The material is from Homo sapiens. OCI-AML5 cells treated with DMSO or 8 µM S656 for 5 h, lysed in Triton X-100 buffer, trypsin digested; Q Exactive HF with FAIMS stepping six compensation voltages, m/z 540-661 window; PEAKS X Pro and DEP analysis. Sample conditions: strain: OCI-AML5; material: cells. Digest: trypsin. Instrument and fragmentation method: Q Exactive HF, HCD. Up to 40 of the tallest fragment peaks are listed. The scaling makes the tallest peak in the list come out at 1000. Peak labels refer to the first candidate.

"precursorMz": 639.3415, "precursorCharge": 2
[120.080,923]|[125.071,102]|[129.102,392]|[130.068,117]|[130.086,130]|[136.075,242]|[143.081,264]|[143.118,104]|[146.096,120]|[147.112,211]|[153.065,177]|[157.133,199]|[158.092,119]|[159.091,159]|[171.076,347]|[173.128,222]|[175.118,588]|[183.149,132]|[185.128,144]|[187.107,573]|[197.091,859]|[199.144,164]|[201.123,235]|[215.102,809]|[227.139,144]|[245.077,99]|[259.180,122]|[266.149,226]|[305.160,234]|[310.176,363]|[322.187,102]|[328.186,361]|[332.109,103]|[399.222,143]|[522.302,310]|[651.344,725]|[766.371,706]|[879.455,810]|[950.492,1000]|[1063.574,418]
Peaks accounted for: 950.49 [y8]; 120.08 [F immonium]; 197.09 [b2-H2O]; 879.46 [y7]; 215.10 [b2]; 651.34 [y5]; 766.37 [y6]; 175.12 [y1]; 187.11 [a2]; 1063.57 [y9]; 310.18 [b3-H2O]; 328.19 [b3]; 522.30 [y4]; 201.12 [internal SL]; 305.16 [y2-NH3]; 173.13 [internal SL-CO]; 157.13 [internal LA-CO]; 185.13 [internal LA]; 399.22 [b4]; 158.09 [y1-NH3]; 332.11 [internal DES]; 322.19 [y2]; 245.08 [internal DE]
Leading candidate: (+26)-TSLALDESLFR
Reliability: fairly confident, 90%
Lower-ranked matches: none in contention
Matched intensity: 76%; Backbone bonds with an ion: 8 of 10; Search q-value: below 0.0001